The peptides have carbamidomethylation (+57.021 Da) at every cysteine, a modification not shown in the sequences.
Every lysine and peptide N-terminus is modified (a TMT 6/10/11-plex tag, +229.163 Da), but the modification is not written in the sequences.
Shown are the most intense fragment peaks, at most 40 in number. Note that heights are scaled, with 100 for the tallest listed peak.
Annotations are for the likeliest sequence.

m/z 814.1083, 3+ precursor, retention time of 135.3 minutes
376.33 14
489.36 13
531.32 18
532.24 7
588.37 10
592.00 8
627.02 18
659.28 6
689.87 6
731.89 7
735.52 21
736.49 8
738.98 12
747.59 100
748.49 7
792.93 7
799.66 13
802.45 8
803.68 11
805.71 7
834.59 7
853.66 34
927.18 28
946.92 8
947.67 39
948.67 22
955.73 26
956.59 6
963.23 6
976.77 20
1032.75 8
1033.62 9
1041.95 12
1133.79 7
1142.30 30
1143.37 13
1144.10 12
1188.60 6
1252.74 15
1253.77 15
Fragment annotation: no assignments
Peptide matches: no peptide assigned

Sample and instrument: The sample was prepared from Homo sapiens. Digestion protease: trypsin. For these measurements the instrument was Orbitrap Fusion Lumos and fragmentation was done by CID. Low-resolution MS/MS; allow 0.5 m/z on fragment masses.